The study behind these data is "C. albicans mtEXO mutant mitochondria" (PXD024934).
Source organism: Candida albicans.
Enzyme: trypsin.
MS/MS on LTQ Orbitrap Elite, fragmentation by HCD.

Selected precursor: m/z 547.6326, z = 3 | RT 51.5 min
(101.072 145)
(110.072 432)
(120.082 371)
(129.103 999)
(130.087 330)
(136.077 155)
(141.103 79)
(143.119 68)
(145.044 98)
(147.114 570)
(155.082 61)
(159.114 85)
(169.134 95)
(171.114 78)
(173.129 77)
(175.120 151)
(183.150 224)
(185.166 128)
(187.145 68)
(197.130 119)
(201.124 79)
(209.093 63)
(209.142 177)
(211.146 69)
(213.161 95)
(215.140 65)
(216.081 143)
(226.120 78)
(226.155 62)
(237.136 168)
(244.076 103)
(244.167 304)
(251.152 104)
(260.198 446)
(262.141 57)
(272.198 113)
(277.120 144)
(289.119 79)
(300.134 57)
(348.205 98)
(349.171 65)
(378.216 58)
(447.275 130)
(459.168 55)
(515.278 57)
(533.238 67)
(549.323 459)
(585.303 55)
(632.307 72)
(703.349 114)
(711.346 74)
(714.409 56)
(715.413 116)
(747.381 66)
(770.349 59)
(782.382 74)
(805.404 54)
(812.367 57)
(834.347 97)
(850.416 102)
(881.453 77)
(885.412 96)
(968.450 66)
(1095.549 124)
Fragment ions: 147.114 [y1 +K], 262.141 [y2 +D], 349.171 [y3 +S], 585.303 [y5 +HV], 885.412 [y8 +AND], 1095.549 [y10 +PI], 197.130 [b2 +VP], 447.275 [b4 +IH], 129.103 [y1-H2O], 130.087 [y1-NH3], 169.134 [a2], 348.205 [internal PIH], 110.072 [imm H]
Top hit: VPIHVPIANDHVSDK (prob. 0.99)
Modified residues: none; Molecular formula: C73H117N21O22; Theoretical neutral mass: 1639.8682 Da; Backbone bonds with an ion: 8 of 14; Protein match: Uncharacterized protein (CAALFM_C108760WA, A0A1D8PEE8); Position in protein: 77-91; Organism: Candida albicans; Neutral mass: 1639.876 Da